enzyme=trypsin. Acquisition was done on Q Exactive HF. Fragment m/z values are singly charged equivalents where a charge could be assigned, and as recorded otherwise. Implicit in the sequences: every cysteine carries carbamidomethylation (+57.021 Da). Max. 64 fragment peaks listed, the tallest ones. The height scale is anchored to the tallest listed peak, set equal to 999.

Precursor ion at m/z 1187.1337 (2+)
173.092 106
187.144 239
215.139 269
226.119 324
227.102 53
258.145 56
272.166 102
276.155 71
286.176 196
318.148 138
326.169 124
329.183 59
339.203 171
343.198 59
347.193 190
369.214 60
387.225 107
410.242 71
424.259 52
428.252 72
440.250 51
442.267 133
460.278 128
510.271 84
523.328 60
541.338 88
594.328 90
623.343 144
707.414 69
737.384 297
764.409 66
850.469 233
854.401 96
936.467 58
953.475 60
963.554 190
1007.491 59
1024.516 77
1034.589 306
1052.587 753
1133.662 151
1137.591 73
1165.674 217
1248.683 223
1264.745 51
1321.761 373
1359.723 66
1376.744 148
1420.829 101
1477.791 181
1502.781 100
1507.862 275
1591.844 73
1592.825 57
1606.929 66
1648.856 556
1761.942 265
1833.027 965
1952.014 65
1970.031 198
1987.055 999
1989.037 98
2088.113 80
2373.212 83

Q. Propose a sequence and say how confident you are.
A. TIATPQLGNTQDVALLNYLAEK, 99%

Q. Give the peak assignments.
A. 276.155: y_2 | 347.193: y_3 | 460.278: y_4 | 623.343: y_5 | 737.384: y_6 | 850.469: y_7 | 963.554: y_8 | 1034.589: y_9 | 1133.662: y_10 | 1248.683: y_11 | 1376.744: y_12 | 1477.791: y_13 | 1591.844: y_14 | 1648.856: y_15 | 1761.942: y_16 | 1987.055: y_18 | 2088.113: y_19 | 215.139: b_2 | 286.176: b_3 | 387.225: b_4 | 258.145: y_2-H2O | 329.183: y_3-H2O | 442.267: y_4-H2O | 1359.723: y_12-NH3 | 1970.031: y_18-NH3 | 369.214: b_4-H2O | 594.328: b_6-H2O | 707.414: b_7-H2O | 187.144: a_2 | 173.092: int. AT | 226.119: int. PQ | 339.203: int. PQL | 440.250: int. TPQL | 510.271: int. PQLGN

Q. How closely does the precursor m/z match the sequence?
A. From the calculated m/z, 1187.1366, an error of -2.5 ppm follows.

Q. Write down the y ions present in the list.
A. y2, y3, y4, y5, y6, y7, y8, y9, y10, y11, y12, y13, y14, y15, y16, y18 and y19.

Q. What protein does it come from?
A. Aliphatic sulfonates-binding protein (ssuA3, A0ABY3YWW1), residues 156 to 177.